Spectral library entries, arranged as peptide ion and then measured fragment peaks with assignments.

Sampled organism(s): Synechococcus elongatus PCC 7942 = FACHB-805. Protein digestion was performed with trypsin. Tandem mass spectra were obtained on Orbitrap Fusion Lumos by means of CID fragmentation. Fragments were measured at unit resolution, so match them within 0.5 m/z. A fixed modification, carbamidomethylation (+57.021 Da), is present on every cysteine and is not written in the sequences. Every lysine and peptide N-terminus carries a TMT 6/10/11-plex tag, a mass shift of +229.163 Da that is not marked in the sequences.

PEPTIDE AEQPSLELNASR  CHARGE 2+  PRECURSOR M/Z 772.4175
[986.6]=100 y9|[763.8]=82 precursor-H2O++
[558.4]=75 b3|[987.6]=70 y9 isotope
[430.3]=62 b2|[984.6]=54 b7
[560.4]=51 y5|[741.8]=48
[764.6]=41|[755.4]=33
[1097.7]=31 b8|[1114.6]=30 y10
[754.4]=28|[559.4]=21 b3 isotope
[1388.8]=21|[985.6]=21 b7 isotope
[708.5]=21|[301.2]=21 b1
[742.5]=21 b5|[1098.7]=20 b8 isotope
[530.4]=20 a3|[1386.8]=19
[756.3]=19|[402.4]=19 a2
[1243.7]=18 y11|[1387.9]=17
[1115.7]=17 y10 isotope|[1389.9]=17
[561.5]=17 y5 isotope|[762.9]=17
[988.6]=16|[729.4]=16
[641.8]=16|[751.4]=15
[447.4]=15 y4|[757.7]=15
[431.3]=14 b2 isotope|[855.6]=14 b6
[701.6]=13|[750.0]=12
[689.6]=11 y6|[744.6]=11
[1244.7]=11 y11 isotope|[728.4]=10
[737.4]=9|[1314.7]=9
[752.3]=9|[1386.0]=9
[230.1]=9|[1096.7]=9
[740.7]=9|[889.6]=9 y8
[1211.7]=9 b9|[1369.8]=9 b11
[531.4]=8|[724.4]=8 b5-H2O
[745.6]=8|[733.0]=8
[736.5]=8|[738.4]=8
[856.6]=8 b6 isotope|[672.5]=7 y6-NH3
[1283.8]=7|[709.6]=7
Reliability: 99%

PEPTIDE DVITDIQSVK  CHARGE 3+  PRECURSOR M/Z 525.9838
[592.0]=100 b9-H2O++|[376.3]=98 y1
[508.4]=80|[514.5]=72
[507.4]=69|[542.5]=57 b8-H2O++
[443.9]=54 b6++|[475.4]=52 y2
[601.1]=45 b9++|[516.6]=44
[562.5]=41 y3|[773.5]=33 b5
[517.5]=26|[551.3]=23 b8++
[490.4]=20|[886.6]=14 b6
[544.5]=14 y3-H2O|[336.6]=14
[504.9]=13|[509.4]=13
[551.9]=13|[377.4]=13 y1 isotope
[608.7]=13|[672.6]=13
[504.1]=12|[489.2]=12
[497.4]=12|[393.3]=11
[459.2]=11|[513.9]=11
[345.5]=11|[628.2]=10
[506.4]=10|[378.4]=10
[690.5]=10 y4|[510.4]=9
[494.6]=9|[429.9]=9
[673.6]=9|[482.5]=9
[476.6]=9 y2 isotope|[665.5]=8
[481.5]=8|[498.5]=8
[887.6]=8 b6 isotope|[491.5]=8
[328.0]=8|[774.6]=8 b5 isotope
[493.4]=8|[466.3]=8
[487.0]=8|[465.4]=8
[511.3]=8|[464.3]=7
[495.7]=7|[454.4]=7
[379.5]=7|[472.4]=7
[486.2]=7|[445.0]=7
[518.7]=7|[480.5]=7
[471.4]=7|[563.6]=7 y3 isotope
Reliability: 99%

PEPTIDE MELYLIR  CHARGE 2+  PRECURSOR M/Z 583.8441
[879.6]=100 b5|[766.4]=52 b4
[1010.6]=49|[992.6]=46 b6
[880.5]=40 b5 isotope|[677.5]=40 y5
[490.3]=39 b2|[1009.6]=39
[1011.6]=31|[516.8]=28
[575.0]=25 precursor-H2O++|[603.3]=24 b3
[806.5]=23 y6|[993.6]=21 b6 isotope
[767.4]=20 b4 isotope|[230.1]=20
[937.5]=19|[175.0]=17 y1
[678.5]=16 y5 isotope|[1012.6]=15
[565.5]=15|[564.4]=13 y4
[471.3]=12|[271.1]=12 y2-NH3
[807.5]=11 y6 isotope|[552.4]=11
[517.5]=11|[361.3]=11 b1
[566.5]=11|[460.4]=10
[562.5]=9|[556.5]=9
[574.0]=9|[513.5]=8
[994.6]=8|[938.7]=8
[652.5]=7|[491.3]=7 b2 isotope
[568.7]=7|[1013.5]=7
[515.4]=7|[604.4]=7 b3 isotope
[462.4]=6 a2|[991.7]=6
[1008.6]=6|[881.6]=5
[547.5]=5|[878.6]=5
[333.3]=5 a1|[401.3]=5 y3
[384.4]=5 y3-NH3|[920.6]=5
[512.4]=5|[919.6]=5
[561.6]=5|[376.3]=5
[964.7]=4 a6|[489.4]=4
[540.5]=4|[851.6]=4 a5
[563.5]=4|[555.4]=4
[560.6]=4|[447.4]=4
Reliability: 99%